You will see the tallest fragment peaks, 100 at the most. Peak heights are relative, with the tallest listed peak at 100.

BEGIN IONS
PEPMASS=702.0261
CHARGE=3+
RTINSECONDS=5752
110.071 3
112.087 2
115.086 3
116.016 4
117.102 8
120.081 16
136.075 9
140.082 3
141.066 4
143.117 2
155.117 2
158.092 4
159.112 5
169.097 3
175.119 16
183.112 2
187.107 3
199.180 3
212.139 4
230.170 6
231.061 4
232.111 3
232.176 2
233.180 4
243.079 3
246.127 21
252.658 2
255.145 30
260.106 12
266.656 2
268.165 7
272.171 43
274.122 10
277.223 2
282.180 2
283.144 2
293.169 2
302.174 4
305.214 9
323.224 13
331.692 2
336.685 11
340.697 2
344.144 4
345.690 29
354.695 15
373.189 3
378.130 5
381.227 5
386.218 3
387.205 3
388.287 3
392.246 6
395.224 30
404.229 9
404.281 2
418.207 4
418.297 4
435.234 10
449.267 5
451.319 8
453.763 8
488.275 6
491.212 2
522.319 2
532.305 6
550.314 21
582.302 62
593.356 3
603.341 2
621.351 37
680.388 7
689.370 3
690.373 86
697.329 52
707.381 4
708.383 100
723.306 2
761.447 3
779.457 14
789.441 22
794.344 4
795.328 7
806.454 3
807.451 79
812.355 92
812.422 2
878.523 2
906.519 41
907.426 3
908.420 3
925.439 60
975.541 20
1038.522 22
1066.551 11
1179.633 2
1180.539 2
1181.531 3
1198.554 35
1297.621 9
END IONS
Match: [TMTpro]-SGTASVVC[Carbamidomethyl]LLN[Deamidated]N[Deamidated]FYPR (0.99)
Mods: a TMTpro tag on the N-terminus, carbamidomethylation on C8, deamidation on N11 and deamidation on N12
Precursor error: -3.2 ppm
Explained intensity: 79%
Bonds covered: 15 of 15
Observed mass: 2103.056 Da
Peak assignments:
mz,ion
175.119,y1
272.171,y2
435.234,y3
582.302,y4
697.329,y5
812.355,y6
925.439,y7
1038.522,y8
1198.554,y9
1297.621,y10
392.246,b1
449.267,b2
550.314,b3
621.351,b4
708.383,b5
807.451,b6
906.519,b7
1066.551,b8
1179.633,b9
158.092,y1-NH3
255.145,y2-NH3
418.207,y3-NH3
283.144,y4-NH3 2+
795.328,y6-NH3
908.420,y7-NH3
1181.531,y9-NH3
532.305,b3-H2O
603.341,b4-H2O
690.373,b5-H2O
789.441,b6-H2O
522.319,a3
593.356,a4
680.388,a5
779.457,a6
878.523,a7
159.112,internal SV-CO
169.097,internal SV-H2O
187.107,internal SV
231.061,internal N[Deamidated]N[Deamidated]
232.111,internal VC[Carbamidomethyl]-CO
246.127,internal C[Carbamidomethyl]L-CO
260.106,internal VC[Carbamidomethyl]
274.122,internal C[Carbamidomethyl]L
344.144,internal LN[Deamidated]N[Deamidated]
373.189,internal VC[Carbamidomethyl]L
378.130,internal N[Deamidated]N[Deamidated]F
387.205,internal C[Carbamidomethyl]LL
491.212,internal LN[Deamidated]N[Deamidated]F
112.087,immonium R-NH3
120.081,immonium F
136.075,immonium Y
305.214,cleaved tag

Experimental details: Origin (species): Homo sapiens. Proteins were subjected to digestion with trypsin. Instrument: Orbitrap Exploris 480; fragmentation: HCD.